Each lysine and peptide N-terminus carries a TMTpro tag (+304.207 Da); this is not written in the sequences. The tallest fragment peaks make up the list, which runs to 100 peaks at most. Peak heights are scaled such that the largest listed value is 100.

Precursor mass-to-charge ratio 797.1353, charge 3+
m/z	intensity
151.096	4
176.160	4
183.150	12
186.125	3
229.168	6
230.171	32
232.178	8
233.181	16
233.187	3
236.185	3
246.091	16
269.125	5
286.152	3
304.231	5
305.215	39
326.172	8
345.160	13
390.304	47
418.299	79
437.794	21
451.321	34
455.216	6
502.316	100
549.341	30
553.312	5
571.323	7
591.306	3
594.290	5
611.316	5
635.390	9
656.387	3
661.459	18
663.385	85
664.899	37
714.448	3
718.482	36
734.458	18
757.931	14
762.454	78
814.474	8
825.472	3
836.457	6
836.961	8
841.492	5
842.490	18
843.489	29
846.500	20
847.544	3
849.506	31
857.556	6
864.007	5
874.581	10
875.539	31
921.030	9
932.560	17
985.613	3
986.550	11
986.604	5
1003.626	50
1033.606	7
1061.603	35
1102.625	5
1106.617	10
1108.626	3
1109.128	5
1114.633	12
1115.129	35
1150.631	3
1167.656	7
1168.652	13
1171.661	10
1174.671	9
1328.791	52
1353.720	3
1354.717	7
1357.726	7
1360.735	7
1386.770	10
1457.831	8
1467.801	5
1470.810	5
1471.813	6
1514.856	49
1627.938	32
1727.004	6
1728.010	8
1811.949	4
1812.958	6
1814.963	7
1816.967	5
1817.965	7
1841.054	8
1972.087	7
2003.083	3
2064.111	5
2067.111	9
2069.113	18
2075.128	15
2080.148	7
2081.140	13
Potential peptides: {"IMNVIGEPIDERGPIK": 0.99}
Matched intensity: 70%; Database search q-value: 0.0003; Protein: ATP synthase F(1) complex catalytic subunit beta, mitochondrial (Atp5f1b, P56480); Residues: 144-159; Measured neutral mass: 2388.384 Da
Peaks accounted for: 502.316 (y6++) | 663.385 (b3) | 418.299 (b1) | 762.454 (b4) | 1328.791 (y9) | 1003.626 (y6) | 1514.856 (y11) | 390.304 (a1) | 305.215 (tag ion) | 664.899 (y9++) | 718.482 (y4) | 1061.603 (b7) | 451.321 (y1) | 1627.938 (y12) | 875.539 (b5) | 549.341 (b2) | 437.794 (y5++) | 734.458 (a4) | 661.459 (y3) | 932.560 (b6) | 246.091 (MN internal) | 757.931 (y11++) | 345.160 (MNV internal) | 986.550 (y15++) | 874.581 (y5) | 1386.770 (b10) | 635.390 (a3) | 921.030 (y14++) | 836.961 (b12++ 13C) | 1841.054 (y14) | 814.474 (y12++) | 1457.831 (y10) | 326.172 (PID internal) | 1728.010 (y13 13C) | 1972.087 (y15) | 1033.606 (a7) | 836.457 (b12++) | 1727.004 (y13) | 455.216 (EPID internal) | 857.556 (y5-NH3) | 864.007 (y13++) | 986.604 (y6-NH3) | 611.316 (PIDER internal) | 656.387 (y9-NH3++) | 286.152 (ER internal) | 985.613 (y6-H2O) | 847.544 (a5)

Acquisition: The specimen is from Mus musculus. The study examines how protein solubility (the insoluble proteome) changes in mouse white adipose tissue with aging. Soluble and insoluble tissue fractions were labeled with 18-plex TMT, pooled into one mix, and analyzed as a series of basic pH reverse phase fractions. Conditions of this sample: run type: fraction series; material: white adipose tissue; fraction: basic pH reverse phase fraction 40. Proteins were digested with trypsin. Spectra were recorded on Q Exactive HF using HCD fragmentation.